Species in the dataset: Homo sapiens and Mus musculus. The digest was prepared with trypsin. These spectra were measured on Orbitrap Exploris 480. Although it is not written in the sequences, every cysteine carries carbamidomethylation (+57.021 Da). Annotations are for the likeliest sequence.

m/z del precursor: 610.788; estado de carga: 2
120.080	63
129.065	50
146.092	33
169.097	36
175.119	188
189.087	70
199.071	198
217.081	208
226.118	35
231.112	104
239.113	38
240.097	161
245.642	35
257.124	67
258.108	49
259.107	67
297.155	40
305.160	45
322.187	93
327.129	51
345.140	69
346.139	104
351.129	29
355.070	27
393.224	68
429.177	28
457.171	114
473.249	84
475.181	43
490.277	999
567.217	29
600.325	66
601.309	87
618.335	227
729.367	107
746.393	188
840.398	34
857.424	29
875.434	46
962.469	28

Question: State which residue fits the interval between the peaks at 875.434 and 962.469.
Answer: They sit 87.035 apart, and that matches serine (S) (residue mass 87.032).

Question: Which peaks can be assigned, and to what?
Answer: 175.119 is y1; 322.187 is y2; 393.224 is y3; 490.277 is y4; 618.335 is y5; 746.393 is y6; 875.434 is y7; 962.469 is y8; 259.107 is b2; 346.139 is b3; 475.181 is b4; 305.160 is y2-NH3; 473.249 is y4-NH3; 601.309 is y5-NH3; 729.367 is y6-NH3; 857.424 is y7-H2O; 457.171 is b4-H2O; 231.112 is a2; 169.097 is internal-PA; 189.087 is internal-SE-CO; 199.071 is internal-SE-H2O; 217.081 is internal-SE; 226.118 is internal-QP; 240.097 is internal-EQ-H2O; 257.124 is internal-QQ; 258.108 is internal-EQ; 297.155 is internal-QPA; 327.129 is internal-SEQ-H2O; 345.140 is internal-SEQ; 120.080 is F immonium

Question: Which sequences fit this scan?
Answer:
* (pyro)-QFSEQQPAFR (99%)